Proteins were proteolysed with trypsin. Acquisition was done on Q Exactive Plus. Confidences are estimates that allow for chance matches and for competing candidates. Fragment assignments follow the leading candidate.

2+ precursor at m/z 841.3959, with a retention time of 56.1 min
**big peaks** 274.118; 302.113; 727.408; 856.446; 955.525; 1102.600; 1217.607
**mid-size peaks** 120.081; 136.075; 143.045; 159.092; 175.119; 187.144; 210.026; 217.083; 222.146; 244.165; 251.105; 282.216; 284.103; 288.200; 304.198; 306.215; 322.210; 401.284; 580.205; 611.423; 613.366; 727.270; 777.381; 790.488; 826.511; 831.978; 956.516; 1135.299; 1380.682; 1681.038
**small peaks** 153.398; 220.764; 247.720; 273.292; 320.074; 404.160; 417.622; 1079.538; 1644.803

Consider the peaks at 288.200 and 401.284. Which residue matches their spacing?
The separation is 113.084, consistent with leucine or isoleucine (L/I) at residue mass 113.084.

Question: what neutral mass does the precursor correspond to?
The value is 1680.777 Da, the product of (m/z − 1.00728) and 2.

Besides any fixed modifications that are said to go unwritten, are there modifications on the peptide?
Negative.

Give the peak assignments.
120.081 is immonium F | 136.075 is immonium Y | 159.092 is immonium W | 175.119 is y1 | 274.118 is a2 | 284.103 is b2-18 | 288.200 is y2 | 302.113 is b2 | 401.284 is y3 | 580.205 is b4 | 613.366 is y5 | 727.270 is b5 | 727.408 is y6 | 856.446 is y7 | 955.525 is y8 | 1102.600 is y9 | 1217.607 is y10 | 1380.682 is y11

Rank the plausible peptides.
DWYDFVENPDILR - 99%

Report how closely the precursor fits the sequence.
With a calculated m/z of 841.3965, the error comes to -0.7 ppm.